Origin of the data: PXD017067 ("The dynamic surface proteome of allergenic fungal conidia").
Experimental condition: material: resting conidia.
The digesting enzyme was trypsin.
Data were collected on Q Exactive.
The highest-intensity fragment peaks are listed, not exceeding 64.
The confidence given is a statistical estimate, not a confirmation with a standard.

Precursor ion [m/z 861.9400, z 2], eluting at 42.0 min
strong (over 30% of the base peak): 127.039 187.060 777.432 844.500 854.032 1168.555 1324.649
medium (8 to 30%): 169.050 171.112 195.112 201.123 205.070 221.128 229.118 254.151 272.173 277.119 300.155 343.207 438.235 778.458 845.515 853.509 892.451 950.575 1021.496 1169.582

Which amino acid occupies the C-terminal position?
Arginine [R].

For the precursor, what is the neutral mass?
By the relation M = (m/z − 1.00728) × 2, M is 1721.865 Da.

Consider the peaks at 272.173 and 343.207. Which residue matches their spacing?
The spacing of 71.034 matches alanine (A), whose residue mass is 71.037.

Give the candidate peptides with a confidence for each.
#1 EVAVGVFEN(+0.98)TFSVAPR: confident

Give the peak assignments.
1168.555 = y10, 1324.649 = y12, 777.432 = y7, 229.118 = b2, 201.123 = a2, 300.155 = b3, 892.451 = y8, 343.207 = y3, 1021.496 = y9, 277.119 = internal FE, 272.173 = y2, 438.235 = b5-H2O, 171.112 = internal VA

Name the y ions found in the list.
y2, y3, y7, y8, y9, y10 and y12.

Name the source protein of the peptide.
Glycosyl hydrolase, putative (AFUA_2G00680, Q4WIT8, Aspergillus fumigatus), residues 68 to 83.

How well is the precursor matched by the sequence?
Error in ppm: +1.7 (calculated m/z 861.9385).

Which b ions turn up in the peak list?
b2 and b3.